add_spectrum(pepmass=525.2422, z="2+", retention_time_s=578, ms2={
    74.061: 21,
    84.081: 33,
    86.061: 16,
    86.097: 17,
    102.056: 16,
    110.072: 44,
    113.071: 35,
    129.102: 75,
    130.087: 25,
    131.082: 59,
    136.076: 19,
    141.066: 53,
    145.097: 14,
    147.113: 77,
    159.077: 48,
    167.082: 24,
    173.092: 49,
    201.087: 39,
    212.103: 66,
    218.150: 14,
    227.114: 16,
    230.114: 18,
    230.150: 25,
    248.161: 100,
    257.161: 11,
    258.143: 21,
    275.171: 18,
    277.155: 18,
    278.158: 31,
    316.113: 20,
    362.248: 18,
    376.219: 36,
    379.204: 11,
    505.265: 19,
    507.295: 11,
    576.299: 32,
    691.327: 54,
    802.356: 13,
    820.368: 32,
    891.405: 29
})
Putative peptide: GTAEDAETQK
Probability correct: 99%
Elemental formula: C41H68N12O20 | Share of listed intensity explained: 69% | Bond coverage: 8 of 9 | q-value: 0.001 | Order not fixed by the main ion series: G1-T2
Assignments: 147.113 [y(1)] | 275.171 [y(2)] | 376.219 [y(3)] | 505.265 [y(4)] | 576.299 [y(5)] | 691.327 [y(6)] | 820.368 [y(7)] | 891.405 [y(8)] | 159.077 [b(2)] | 230.114 [b(3)] | 129.102 [y(1)-H2O] | 130.087 [y(1)-NH3] | 257.161 [y(2)-H2O] | 258.143 [y(2)-NH3] | 802.356 [y(7)-H2O] | 141.066 [b(2)-H2O] | 212.103 [b(3)-H2O] | 131.082 [a(2)] | 145.097 [internal TA-CO] | 173.092 [internal TA] | 201.087 [internal AE] | 316.113 [internal AED] | 74.061 [T immonium] | 84.081 [K-NH3 immonium] | 102.056 [E immonium]

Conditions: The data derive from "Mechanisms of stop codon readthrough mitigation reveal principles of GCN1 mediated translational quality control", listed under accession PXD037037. Species in the dataset: Caenorhabditis elegans and Homo sapiens. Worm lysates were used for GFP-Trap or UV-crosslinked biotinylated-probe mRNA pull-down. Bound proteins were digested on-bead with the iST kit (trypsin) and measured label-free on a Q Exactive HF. The proteins were cleaved with trypsin. The instrument in this experiment was Q Exactive HF; ions were fragmented by HCD.